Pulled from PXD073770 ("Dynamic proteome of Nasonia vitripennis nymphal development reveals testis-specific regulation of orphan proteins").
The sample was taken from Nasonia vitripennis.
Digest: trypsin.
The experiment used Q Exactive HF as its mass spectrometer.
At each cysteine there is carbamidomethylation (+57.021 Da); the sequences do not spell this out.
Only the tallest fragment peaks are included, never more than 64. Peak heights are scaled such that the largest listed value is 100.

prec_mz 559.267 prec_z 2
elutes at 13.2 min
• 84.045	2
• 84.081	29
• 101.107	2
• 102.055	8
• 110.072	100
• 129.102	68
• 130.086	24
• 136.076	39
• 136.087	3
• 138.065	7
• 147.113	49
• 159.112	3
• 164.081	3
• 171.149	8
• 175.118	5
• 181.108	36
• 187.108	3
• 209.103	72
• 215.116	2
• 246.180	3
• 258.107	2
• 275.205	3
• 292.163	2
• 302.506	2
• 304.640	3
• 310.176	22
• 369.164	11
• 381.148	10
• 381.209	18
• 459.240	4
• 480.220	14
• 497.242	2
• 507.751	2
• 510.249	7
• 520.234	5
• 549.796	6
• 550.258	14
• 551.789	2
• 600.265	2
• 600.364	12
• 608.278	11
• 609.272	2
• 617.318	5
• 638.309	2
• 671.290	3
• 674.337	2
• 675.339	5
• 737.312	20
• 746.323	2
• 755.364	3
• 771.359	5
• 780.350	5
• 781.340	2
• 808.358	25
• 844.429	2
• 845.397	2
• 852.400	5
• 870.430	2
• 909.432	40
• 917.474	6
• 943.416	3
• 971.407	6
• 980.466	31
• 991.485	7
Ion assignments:
| m/z | ion |
|---|---|
| 147.113 | y1 +K |
| 310.176 | y2 +Y |
| 381.209 | y3 +A |
| 510.249 | y4 +E |
| 638.309 | y5 +Q |
| 852.400 | y7 +DV |
| 909.432 | y8 +G |
| 980.466 | y9 +A |
| 209.103 | b2 +HA |
| 381.148 | b4 +GD |
| 480.220 | b5 +V |
| 608.278 | b6 +Q |
| 304.640 | b6++ |
| 737.312 | b7 +E |
| 369.164 | b7++ |
| 808.358 | b8 +A |
| 971.407 | b9 +Y |
| 129.102 | y1-H2O |
| 130.086 | y1-NH3 |
| 292.163 | y2-H2O |
| 181.108 | a2 |
| 550.258 | precursor-H2O++ |
| 258.107 | internal QE |
| 84.045 | Imm-E-H2O |
| 84.081 | Imm-K-NH3 |
| 101.107 | Imm-K |
| 102.055 | Imm-E |
| 110.072 | Imm-H |
| 136.076 | Imm-Y |
Putative IDs:
1) HAGDVQEAYK [0.99]
PTMs: none
Formula: C48H72N14O17
Share of listed intensity explained: 84%
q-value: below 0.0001
Organism: Nasonia vitripennis
Neutral mass: 1116.519 Da